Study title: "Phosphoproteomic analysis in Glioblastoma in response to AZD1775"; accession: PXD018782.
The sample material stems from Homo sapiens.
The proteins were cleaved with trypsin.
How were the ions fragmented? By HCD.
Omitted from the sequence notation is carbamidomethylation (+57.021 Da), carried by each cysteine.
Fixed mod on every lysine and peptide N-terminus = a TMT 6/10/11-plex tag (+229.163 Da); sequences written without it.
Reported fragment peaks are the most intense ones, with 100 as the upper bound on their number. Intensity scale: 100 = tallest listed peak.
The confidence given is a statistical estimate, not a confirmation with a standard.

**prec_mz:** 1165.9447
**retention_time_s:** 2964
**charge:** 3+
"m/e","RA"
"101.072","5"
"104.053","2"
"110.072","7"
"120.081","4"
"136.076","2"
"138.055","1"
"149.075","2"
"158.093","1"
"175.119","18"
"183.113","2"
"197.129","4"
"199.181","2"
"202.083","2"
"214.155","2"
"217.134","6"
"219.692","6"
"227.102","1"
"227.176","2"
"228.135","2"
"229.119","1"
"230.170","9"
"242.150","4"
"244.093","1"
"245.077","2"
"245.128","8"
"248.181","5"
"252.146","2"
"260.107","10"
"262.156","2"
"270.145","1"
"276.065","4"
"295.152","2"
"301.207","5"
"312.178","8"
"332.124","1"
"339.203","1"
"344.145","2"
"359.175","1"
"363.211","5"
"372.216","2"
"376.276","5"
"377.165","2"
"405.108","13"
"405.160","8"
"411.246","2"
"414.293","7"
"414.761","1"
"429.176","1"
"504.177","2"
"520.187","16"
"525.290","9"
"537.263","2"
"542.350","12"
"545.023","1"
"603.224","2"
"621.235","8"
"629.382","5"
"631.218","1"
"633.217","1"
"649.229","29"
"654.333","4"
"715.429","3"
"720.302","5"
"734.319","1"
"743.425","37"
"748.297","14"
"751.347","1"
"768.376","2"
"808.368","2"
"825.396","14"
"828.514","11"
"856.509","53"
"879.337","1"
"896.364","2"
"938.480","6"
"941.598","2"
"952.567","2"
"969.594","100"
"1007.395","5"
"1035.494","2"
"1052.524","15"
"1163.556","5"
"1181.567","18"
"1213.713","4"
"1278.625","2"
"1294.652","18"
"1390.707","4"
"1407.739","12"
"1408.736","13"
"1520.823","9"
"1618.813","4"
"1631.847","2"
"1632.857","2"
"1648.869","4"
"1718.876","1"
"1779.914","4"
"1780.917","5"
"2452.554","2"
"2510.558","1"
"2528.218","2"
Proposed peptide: ALQSNIIPFCDEVMQLLLENLGNENVHR
How sure: 99%
Chemical formula: C149[13C]4H248N41[15N]O47S2
Calculated monoisotopic mass: 3494.7853 Da
Mass error: +7.7 ppm
Matched intensity: 87%
Cleavages seen: 23 of 27
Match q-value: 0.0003
From protein: Importin subunit beta-1 (KPNB1, Q14974)
Position in protein: 680-707
Observed mass: 3494.812 Da
Order taken from the database: P8-F9, C10-V13
Fragment annotation: 101.07 imm(Q), 104.05 imm(M), 110.07 imm(H), 120.08 imm(F), 158.09 y1-NH3+, 175.12 y1+, 199.18 internal II-CO, 202.08 internal SN, 214.16 internal LQ-CO, 217.13 internal PF-CO, 227.18 internal II, 228.14 internal NI, 229.12 internal EV, 230.17 whole tag, 242.15 internal LQ, 244.09 internal EN, 245.08 internal DE, 245.13 internal PF, 260.11 internal MQ, 276.07 internal CD, 295.15 y2-NH3+, 301.21 b1+, 312.18 y2+, 344.15 internal DEV, 359.18 internal VMQ, 405.11 internal CDE, 405.16 internal PFC, 411.25 y3+, 414.29 b2+, 504.18 internal CDEV, 520.19 internal PFCD, 525.29 y4+, 542.35 b3+, 629.38 b4+, 649.23 internal PFCDE, 654.33 y5+, 715.43 a5+, 743.43 b5+, 748.30 internal PFCDEV, 751.35 y6-NH3+, 768.38 y6+, 808.37 y7-NH3+, 825.40 y7+, 828.51 a6+, 856.51 b6+, 938.48 y8+, 941.60 a7+, 952.57 b7-NH3+, 969.59 b7+, 1035.49 y9-NH3+, 1052.52 y9+, 1163.56 y10-H2O+, 1181.57 y10+, 1213.71 b9+, 1294.65 y11+, 1390.71 y12-NH3+, 1407.74 y12+, 1408.74 y12+ isotope, 1520.82 y13+, 1631.85 y14-NH3+, 1632.86 y14-NH3+ isotope, 1648.87 y14+, 1779.91 y15+, 1780.92 y15+ isotope